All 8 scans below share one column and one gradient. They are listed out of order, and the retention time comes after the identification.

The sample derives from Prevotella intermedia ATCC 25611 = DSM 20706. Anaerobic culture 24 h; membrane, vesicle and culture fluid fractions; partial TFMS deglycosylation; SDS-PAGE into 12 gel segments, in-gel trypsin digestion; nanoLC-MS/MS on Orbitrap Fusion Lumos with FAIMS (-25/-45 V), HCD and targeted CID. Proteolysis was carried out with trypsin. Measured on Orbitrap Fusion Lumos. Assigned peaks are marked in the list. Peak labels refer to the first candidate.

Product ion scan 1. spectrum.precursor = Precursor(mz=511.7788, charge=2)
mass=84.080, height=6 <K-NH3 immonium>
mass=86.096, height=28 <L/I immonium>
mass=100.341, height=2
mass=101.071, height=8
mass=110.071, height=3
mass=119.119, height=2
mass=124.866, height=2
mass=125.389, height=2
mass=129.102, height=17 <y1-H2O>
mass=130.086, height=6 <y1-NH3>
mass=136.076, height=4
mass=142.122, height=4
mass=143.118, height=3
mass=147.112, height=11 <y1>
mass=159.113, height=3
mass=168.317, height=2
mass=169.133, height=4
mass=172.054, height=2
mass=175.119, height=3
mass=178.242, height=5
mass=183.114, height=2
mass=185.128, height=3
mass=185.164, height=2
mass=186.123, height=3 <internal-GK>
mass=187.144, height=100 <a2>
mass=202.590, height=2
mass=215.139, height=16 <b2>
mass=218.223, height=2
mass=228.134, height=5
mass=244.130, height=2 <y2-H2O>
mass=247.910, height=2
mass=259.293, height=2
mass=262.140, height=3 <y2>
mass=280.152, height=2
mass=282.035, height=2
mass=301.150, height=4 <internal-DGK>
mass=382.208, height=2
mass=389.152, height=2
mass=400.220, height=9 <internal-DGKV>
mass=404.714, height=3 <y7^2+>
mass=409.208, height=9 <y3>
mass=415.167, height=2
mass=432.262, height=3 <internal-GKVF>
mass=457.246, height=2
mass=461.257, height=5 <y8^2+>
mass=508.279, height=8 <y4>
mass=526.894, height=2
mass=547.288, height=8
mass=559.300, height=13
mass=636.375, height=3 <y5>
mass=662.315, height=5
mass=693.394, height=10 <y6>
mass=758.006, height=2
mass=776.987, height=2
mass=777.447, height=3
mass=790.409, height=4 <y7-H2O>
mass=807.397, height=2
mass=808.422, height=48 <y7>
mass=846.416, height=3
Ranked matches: {"TIDGKVFDK": "99%"}
Recorded at 24.7 min

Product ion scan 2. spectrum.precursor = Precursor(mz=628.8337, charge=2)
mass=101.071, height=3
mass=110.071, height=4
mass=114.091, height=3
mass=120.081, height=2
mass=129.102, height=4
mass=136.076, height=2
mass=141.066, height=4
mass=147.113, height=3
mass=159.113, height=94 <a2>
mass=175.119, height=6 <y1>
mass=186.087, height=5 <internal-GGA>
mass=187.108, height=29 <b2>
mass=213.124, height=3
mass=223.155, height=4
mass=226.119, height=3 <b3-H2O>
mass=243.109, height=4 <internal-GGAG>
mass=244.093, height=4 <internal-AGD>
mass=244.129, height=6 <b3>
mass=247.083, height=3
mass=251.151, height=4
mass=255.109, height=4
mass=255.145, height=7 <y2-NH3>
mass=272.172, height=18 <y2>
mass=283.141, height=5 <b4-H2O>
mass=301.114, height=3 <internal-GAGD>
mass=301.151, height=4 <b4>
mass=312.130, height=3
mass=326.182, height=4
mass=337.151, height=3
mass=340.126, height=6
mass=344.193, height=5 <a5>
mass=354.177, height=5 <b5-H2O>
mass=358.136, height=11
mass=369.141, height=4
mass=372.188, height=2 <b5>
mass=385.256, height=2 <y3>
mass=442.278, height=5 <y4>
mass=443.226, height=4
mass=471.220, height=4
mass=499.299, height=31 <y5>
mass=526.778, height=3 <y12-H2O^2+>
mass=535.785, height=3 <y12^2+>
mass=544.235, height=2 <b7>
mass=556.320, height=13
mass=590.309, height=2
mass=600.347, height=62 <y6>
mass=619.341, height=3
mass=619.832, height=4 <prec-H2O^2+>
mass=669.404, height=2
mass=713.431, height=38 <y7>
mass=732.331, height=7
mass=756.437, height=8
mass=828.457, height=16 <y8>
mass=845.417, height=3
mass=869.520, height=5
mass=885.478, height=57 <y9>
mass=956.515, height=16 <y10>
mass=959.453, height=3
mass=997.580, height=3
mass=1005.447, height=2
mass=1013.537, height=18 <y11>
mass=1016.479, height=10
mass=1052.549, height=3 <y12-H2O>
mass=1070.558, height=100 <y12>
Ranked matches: {"SVGGAGDITGGLPR": "99%"}
Probable co-eluting peptide: QEQLSIPVNAR (2+), giving 556.320 (y5), 669.404 (y6), 756.437 (y7), 869.520 (y8), 997.580 (y9)
Recorded at 33.1 min

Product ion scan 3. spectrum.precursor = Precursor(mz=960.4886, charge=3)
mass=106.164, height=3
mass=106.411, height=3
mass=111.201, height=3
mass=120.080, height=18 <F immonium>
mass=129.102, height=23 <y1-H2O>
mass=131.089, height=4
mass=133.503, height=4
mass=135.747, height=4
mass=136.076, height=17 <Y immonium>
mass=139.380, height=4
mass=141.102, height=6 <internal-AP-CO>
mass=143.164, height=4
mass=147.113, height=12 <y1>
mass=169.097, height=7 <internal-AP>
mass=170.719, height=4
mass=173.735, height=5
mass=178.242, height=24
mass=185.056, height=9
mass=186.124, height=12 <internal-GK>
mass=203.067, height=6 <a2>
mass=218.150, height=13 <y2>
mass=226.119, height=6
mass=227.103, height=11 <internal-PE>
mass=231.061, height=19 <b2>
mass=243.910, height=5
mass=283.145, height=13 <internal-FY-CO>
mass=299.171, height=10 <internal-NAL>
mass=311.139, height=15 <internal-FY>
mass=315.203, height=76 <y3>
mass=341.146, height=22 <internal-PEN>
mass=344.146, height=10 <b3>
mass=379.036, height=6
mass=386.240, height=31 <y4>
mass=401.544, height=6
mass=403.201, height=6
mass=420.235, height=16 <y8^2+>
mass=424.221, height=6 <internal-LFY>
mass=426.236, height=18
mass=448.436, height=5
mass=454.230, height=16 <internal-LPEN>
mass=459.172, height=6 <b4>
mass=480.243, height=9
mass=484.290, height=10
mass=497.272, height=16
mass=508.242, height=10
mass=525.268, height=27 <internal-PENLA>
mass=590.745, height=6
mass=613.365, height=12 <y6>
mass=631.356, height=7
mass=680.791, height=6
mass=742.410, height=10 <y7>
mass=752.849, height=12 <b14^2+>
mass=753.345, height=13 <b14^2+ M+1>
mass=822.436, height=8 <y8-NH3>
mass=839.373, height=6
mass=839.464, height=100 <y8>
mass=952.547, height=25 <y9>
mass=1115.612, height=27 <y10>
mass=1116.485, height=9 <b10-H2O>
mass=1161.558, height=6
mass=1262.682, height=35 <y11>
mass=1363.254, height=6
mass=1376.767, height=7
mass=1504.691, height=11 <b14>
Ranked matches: {"DDLDNTM[Oxidation]SLLGKNALFYLPENLAPAK": "99%"}
Recorded at 55.0 min

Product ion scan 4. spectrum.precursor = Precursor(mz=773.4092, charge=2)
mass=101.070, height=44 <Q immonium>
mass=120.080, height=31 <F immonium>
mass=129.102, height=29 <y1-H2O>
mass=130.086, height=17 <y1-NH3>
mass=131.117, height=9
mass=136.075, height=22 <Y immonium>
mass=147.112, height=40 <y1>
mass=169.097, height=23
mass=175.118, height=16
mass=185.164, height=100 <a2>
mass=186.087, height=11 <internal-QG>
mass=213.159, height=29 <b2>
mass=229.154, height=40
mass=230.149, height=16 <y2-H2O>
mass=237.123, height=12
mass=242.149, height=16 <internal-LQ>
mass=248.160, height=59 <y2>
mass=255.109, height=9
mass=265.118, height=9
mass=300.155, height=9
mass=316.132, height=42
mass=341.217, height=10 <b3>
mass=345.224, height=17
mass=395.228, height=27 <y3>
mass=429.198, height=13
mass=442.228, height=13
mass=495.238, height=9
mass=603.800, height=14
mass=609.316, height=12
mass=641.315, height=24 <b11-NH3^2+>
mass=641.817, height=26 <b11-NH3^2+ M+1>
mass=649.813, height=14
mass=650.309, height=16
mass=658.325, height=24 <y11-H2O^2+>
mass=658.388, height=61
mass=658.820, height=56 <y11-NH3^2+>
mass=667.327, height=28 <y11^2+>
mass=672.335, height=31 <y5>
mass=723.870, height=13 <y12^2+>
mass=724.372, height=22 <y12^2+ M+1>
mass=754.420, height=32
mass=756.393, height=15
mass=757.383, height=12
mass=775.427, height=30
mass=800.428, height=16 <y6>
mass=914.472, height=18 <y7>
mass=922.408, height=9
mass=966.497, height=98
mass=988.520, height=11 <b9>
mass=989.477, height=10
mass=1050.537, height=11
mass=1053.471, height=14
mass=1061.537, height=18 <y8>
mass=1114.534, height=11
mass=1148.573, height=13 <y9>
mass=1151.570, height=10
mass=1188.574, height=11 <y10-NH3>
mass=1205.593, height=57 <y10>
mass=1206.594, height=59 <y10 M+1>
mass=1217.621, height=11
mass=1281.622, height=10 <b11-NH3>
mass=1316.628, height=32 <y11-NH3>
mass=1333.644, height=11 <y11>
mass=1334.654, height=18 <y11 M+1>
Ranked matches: {"VLQGSFNKNYFTK": "99%"}
Recorded at 30.3 min

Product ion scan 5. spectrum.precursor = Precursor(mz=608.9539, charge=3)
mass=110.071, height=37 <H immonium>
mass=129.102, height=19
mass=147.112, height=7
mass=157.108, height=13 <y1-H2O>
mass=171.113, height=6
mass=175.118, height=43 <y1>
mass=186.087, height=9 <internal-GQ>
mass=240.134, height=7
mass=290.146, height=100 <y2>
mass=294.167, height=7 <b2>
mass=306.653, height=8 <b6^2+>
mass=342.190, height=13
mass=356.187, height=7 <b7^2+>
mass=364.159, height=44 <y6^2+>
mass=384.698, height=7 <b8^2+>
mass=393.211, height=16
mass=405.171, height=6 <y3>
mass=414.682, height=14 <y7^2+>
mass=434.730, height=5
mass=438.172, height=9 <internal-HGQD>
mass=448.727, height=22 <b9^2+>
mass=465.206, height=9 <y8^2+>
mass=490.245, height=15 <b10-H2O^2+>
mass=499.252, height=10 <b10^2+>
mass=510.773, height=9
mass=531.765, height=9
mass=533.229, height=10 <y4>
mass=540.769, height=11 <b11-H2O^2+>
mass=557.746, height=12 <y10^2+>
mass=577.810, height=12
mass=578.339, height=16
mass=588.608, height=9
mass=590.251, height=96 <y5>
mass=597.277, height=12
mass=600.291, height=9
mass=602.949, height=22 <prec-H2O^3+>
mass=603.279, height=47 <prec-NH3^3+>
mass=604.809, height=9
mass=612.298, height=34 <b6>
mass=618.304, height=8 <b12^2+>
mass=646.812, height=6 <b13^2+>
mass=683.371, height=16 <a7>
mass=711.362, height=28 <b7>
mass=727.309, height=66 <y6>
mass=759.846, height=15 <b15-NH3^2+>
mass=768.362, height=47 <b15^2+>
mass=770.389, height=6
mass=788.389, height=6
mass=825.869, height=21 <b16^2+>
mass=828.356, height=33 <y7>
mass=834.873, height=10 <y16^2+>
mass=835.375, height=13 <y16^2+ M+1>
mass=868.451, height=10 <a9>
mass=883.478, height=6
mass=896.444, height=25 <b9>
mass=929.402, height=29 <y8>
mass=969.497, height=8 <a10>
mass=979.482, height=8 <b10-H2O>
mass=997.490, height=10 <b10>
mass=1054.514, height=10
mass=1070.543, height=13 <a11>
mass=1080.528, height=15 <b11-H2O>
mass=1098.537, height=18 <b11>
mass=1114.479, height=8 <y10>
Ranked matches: {"RHGFGGVGQTTHGQDDR": "99%"}
Recorded at 19.7 min

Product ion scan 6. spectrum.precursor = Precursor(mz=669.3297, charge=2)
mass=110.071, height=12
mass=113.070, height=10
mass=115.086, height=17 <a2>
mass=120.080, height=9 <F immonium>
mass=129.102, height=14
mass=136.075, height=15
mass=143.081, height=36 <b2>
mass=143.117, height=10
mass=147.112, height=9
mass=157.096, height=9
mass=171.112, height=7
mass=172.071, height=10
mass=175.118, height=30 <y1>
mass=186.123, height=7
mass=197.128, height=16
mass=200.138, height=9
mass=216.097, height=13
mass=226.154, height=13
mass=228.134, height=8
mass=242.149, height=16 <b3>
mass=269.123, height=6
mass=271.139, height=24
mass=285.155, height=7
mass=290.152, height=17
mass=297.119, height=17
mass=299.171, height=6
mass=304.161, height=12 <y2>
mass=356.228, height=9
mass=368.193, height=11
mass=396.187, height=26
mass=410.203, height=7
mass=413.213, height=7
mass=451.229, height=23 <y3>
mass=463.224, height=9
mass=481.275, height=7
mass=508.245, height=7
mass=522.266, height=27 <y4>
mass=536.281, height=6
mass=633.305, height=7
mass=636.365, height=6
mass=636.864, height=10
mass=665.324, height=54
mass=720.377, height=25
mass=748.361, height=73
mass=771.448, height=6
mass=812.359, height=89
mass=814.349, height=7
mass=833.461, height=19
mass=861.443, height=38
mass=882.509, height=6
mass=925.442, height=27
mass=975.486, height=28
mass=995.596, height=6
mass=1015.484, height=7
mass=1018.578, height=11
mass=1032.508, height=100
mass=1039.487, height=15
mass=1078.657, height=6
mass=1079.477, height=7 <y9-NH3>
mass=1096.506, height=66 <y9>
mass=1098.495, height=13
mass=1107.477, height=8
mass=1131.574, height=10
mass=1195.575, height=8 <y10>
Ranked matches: {"AAVSNIMEAFER": "99%"}
Recorded at 36.9 min

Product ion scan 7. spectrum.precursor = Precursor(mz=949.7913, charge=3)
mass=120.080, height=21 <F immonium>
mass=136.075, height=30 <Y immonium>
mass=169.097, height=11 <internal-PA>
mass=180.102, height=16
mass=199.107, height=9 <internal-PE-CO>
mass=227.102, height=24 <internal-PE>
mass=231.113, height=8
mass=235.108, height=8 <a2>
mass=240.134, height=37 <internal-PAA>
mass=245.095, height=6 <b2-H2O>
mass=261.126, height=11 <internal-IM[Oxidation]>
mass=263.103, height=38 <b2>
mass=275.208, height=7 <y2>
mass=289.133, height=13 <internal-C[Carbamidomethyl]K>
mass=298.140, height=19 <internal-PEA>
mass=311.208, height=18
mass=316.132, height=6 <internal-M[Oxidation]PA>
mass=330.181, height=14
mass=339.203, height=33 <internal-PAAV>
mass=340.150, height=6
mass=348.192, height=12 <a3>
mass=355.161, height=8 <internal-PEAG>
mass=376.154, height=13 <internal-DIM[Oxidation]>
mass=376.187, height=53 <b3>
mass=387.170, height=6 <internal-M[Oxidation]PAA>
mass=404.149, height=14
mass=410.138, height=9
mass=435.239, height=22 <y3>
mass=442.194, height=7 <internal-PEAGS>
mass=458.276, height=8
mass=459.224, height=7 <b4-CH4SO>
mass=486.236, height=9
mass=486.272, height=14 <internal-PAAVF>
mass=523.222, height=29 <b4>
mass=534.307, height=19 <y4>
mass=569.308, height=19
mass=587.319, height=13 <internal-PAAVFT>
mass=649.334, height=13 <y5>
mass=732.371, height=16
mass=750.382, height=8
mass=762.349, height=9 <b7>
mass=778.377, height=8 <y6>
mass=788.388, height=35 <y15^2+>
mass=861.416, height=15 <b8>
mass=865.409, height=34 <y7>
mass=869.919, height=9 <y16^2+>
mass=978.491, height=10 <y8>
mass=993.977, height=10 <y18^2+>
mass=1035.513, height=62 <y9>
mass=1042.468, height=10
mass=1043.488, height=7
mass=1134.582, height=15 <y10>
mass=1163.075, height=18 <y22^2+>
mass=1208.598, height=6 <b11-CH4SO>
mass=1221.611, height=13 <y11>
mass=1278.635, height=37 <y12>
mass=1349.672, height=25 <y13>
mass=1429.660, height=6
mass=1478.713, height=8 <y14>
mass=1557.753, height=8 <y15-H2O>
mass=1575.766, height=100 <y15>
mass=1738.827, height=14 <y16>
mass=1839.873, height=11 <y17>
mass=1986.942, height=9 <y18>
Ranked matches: {"FDIM[Oxidation]PAAVFTYPEAGSVGLSEDVC[Carbamidomethyl]KK": "99%"}
Recorded at 48.5 min

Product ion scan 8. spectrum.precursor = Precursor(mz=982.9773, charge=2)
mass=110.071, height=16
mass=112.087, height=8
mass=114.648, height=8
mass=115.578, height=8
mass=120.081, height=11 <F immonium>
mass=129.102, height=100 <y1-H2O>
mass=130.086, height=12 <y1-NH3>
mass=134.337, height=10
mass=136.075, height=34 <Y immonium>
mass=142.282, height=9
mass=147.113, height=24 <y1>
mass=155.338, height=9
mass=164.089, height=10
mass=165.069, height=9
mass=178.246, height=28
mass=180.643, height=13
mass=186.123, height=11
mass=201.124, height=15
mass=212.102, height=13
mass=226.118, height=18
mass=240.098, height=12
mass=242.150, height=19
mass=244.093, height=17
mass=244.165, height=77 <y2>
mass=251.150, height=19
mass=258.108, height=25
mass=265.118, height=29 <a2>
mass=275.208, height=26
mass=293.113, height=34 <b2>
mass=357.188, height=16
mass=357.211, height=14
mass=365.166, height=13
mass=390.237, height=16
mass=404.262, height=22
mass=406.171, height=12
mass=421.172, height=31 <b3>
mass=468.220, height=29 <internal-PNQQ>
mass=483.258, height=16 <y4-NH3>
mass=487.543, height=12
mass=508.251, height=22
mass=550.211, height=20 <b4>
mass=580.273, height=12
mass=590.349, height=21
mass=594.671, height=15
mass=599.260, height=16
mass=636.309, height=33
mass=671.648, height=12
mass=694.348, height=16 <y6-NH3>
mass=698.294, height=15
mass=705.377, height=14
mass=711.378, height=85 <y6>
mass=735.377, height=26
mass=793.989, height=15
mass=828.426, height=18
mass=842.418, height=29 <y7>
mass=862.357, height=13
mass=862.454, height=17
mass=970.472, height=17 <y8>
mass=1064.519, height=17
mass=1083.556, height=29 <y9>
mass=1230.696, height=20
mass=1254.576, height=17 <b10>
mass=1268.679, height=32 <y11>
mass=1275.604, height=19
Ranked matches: {"YEQEFGKIQMPNQQPK": "99%"}
Recorded at 31.5 min